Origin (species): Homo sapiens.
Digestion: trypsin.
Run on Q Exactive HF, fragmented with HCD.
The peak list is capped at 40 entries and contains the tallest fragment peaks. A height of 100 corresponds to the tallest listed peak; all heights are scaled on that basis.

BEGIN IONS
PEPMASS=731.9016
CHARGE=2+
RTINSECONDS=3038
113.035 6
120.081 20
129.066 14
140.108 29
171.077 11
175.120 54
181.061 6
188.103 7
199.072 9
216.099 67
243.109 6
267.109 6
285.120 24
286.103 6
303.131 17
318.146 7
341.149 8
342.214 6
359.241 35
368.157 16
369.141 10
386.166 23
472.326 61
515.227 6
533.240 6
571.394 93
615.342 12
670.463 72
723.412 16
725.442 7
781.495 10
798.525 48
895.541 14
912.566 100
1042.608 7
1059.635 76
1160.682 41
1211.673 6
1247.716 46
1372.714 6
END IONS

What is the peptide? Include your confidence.
TNSTFNQVVLK[Propionyl]R (0.90)

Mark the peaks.
immonium F at 120.081; y1 at 175.120; a2 at 188.103; b2-NH3 at 199.072; b2 at 216.099; internal-NQ at 243.109; b3-H2O at 285.120; b3-NH3 at 286.103; b3 at 303.131; y2-NH3 at 342.214; y2 at 359.241; b4-H2O at 386.166; y3 at 472.326; b5-H2O at 533.240; y4 at 571.394; y5 at 670.463; y6-NH3 at 781.495; y6 at 798.525; y7-NH3 at 895.541; y7 at 912.566; y8-NH3 at 1042.608; y8 at 1059.635; y9 at 1160.682; y10 at 1247.716

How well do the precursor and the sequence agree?
-3.6 ppm, based on a calculated m/z of 731.9043.